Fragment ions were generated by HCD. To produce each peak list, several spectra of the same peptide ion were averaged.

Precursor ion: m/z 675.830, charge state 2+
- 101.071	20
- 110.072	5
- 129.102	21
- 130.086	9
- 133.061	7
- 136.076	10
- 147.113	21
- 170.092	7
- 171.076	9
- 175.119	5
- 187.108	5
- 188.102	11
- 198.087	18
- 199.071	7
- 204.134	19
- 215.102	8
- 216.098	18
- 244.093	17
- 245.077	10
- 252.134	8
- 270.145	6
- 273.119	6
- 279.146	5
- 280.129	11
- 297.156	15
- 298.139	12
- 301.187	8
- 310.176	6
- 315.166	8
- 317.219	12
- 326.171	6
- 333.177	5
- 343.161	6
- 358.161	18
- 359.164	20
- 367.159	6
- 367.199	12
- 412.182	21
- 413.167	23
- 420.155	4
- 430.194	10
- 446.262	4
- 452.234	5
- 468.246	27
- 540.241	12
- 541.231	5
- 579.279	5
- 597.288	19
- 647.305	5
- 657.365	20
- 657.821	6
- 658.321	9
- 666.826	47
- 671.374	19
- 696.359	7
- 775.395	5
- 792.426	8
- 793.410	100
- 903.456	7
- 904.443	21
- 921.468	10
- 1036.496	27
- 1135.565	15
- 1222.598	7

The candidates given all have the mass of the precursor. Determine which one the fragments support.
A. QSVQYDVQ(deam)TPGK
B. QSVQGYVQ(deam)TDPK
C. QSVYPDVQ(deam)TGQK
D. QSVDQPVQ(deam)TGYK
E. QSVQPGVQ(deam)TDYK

QSVDQPVQ(deam)TGYK, listed as D. b and y ions matched: 8 for A, 6 for B, 6 for C, 14 for D and 9 for E.

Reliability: 99%
Annotation:
y7: 793.410
precursor-H2O^2: 666.826
y4: 468.246
y9: 1036.496
b4-NH3: 413.167
y1-H2O: 129.102
b4-H2O: 412.182
y1: 147.113
y8-NH3: 904.443
a1: 101.071
y5: 597.288
b2-H2O: 198.087
b2: 216.098
DQ internal: 244.093
y10: 1135.565
b3-H2O: 297.156
b5-H2O: 540.241
b3-NH3: 298.139
y3: 367.199
a2: 188.102
b4: 430.194
imm Y: 136.076
y8: 921.468
y1-NH3: 130.086
VD internal: 215.102
b3: 315.166
b2-NH3: 199.071
y6: 696.359
y8-H2O: 903.456
y11: 1222.598
y2: 310.176
PVQ(deam) internal: 326.171
VDQ internal: 343.161
y5-H2O: 579.279
y7-H2O: 775.395
y8-H2O^2: 452.234
b5-NH3: 541.231
PVQ(deam)TGY internal: 647.305
SV internal: 187.108